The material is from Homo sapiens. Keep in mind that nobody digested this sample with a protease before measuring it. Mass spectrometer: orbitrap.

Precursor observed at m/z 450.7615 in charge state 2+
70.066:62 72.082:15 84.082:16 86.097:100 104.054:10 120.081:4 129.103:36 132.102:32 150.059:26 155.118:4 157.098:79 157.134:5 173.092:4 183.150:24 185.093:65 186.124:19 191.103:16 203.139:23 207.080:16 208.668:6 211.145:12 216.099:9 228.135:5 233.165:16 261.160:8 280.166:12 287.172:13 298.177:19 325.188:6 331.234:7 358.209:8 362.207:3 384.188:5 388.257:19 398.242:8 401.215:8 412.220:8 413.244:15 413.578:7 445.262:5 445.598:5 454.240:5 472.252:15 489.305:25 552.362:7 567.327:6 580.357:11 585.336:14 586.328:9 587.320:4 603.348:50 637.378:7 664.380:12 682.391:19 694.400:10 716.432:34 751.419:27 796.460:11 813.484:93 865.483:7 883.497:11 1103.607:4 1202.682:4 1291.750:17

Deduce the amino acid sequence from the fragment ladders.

Neutral mass 899.508 Da (precursor m/z 450.7615, 2+).

y ladder (C-terminus first), start = water + proton (19.018):
y1 132.102: +113.084 = L/I
y2 203.139: +71.037 = A
y3 331.234: +128.095 = K
y4 388.257: +57.023 = G
y5 489.305: +101.048 = T
y6 603.348: +114.043 = N
y7 716.432: +113.084 = L/I
y8 813.484: +97.052 = P
Delta (MH+ - last y): 87.03 = S

b series | from N-terminus | start H+ (1.007):
b2 185.093: +184.086 = a mass that would fit P + S
b3 298.177: +113.084 = L/I
b4 412.220: +114.043 = N

For the matched peptide, SPLNTGKAL, the calculated mass is 899.508 Da. The mass differences alone cannot distinguish L from I.

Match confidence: confident, 99%
Peak assignments: 70.066 -> imm. P | 84.082 -> imm. K-NH3 | 86.097 -> imm. L/I | 132.102 -> y1 | 157.098 -> a2 | 183.150 -> internal PL-CO | 185.093 -> b2 | 186.124 -> internal GK | 203.139 -> y2 | 211.145 -> internal PL | 216.099 -> internal NT | 228.135 -> internal LN | 280.166 -> b3-H2O | 287.172 -> internal TGK | 298.177 -> b3 | 325.188 -> internal PLN | 331.234 -> y3 | 358.209 -> internal TGKA | 388.257 -> y4 | 398.242 -> y8-H2O++ | 401.215 -> internal NTGK | 412.220 -> b4 | 489.305 -> y5 | 585.336 -> y6-H2O | 603.348 -> y6 | 716.432 -> y7 | 751.419 -> b8-H2O | 796.460 -> y8-NH3 | 813.484 -> y8